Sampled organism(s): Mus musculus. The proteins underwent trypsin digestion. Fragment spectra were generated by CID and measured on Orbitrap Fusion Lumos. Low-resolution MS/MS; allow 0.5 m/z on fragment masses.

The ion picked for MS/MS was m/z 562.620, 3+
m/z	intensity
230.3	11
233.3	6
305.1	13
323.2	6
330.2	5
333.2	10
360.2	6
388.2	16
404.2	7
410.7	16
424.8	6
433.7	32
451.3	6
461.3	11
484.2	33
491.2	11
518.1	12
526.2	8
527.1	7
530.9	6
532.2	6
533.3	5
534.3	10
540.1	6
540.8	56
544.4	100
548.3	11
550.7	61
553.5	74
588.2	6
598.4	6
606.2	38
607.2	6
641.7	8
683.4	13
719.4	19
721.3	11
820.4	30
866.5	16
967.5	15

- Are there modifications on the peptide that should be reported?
  The answer is yes: a TMTpro tag on the N-terminus.

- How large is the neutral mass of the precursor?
  That works out to 1684.838 Da: (m/z − 1.00728) × 3.

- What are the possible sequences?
  1. (+304.21)-WDDVFLDSTQR: very high

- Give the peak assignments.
  404.2 y3+; 719.4 y6+; 360.2 y6++; 433.7 y7++; 721.3 b3+; 820.4 b4+; 410.7 b4++; 967.5 b5+; 484.2 b5++; 641.7 b8++; 424.8 y7-H2O++; 683.4 b9-H2O++; 491.2 y4+ or b1+; 540.8 y9++ or b6++; 606.2 y5+ or b2+

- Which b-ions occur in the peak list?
  b3, b4, b5 and b8.

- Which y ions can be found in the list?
  y3, y6 and y7.